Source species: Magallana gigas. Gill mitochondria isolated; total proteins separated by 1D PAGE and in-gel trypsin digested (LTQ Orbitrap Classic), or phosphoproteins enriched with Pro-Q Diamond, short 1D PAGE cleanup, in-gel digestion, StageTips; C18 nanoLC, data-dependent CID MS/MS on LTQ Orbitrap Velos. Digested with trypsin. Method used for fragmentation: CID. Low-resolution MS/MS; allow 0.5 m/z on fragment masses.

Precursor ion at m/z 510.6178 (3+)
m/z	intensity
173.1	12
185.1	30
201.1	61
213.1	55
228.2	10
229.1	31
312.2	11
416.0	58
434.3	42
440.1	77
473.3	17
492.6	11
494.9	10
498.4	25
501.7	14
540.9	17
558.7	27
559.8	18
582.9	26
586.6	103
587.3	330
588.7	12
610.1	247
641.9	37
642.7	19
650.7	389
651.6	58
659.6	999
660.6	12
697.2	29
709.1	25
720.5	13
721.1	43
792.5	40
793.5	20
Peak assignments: [(659.6, "y11^2"), (610.1, "y10^2"), (586.6, "b10^2"), (440.1, "y11^3"), (416.0, "y7^2"), (213.1, "b2"), (185.1, "a2"), (709.1, "y12^2"), (498.4, "b4")]
Rank 1: LVVWSDDRLSALR
Reliability: very strong, 99%
Competing matches: n/a
Formula: C68H112N20O20
Precursor error: -3.0 ppm
Bonds covered: 6 of 12
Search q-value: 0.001
Neutral mass: 1528.832 Da
Order taken from the database: S5-D6, D7-S10, A11-R13